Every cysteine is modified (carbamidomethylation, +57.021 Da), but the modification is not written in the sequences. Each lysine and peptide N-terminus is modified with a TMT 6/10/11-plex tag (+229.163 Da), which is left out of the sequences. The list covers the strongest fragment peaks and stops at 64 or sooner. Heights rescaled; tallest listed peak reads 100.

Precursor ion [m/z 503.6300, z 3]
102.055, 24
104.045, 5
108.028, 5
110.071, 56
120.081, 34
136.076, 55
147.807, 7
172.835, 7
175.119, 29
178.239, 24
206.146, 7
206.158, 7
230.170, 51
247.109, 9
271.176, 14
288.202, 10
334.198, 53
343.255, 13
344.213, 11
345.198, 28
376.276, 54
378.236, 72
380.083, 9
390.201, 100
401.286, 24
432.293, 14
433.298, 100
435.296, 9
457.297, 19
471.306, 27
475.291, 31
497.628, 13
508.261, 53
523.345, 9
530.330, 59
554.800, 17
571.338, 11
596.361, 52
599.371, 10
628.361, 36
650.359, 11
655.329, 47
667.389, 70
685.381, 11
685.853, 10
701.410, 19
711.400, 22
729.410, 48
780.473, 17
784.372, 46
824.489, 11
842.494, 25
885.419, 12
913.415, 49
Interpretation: NLNGTLHELLR
Match confidence: 0.99
Other candidates: none found
Mods: only the fixed ones | Mass error: +0.5 ppm | Matched intensity: 42% | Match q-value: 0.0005 | Protein match: Delta-1-pyrroline-5-carboxylate synthase (ALDH18A1, A0ABI7WVH9) | Location: 204-214 | Observed mass: 1507.868 Da
Annotation:
667.389	y5
530.330	y4
110.071	immonium H
334.198	y5++
230.170	intact tag
729.410	b5
628.361	b4
175.119	y1
842.494	b6
401.286	y3
102.055	immonium E
711.400	b5-H2O
457.297	b2
701.410	a5
780.473	y6
554.800	b8++
271.176	y2-NH3
497.628	parent-H2O+++
344.213	b1
824.489	b6-H2O
650.359	y5-NH3
571.338	b3
288.202	y2

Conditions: The biological material was derived from Felis catus. Experimental condition: material: kidney medulla. Enzymatic digestion was performed using trypsin. The mass spectrometer used for acquisition was Orbitrap Fusion Lumos.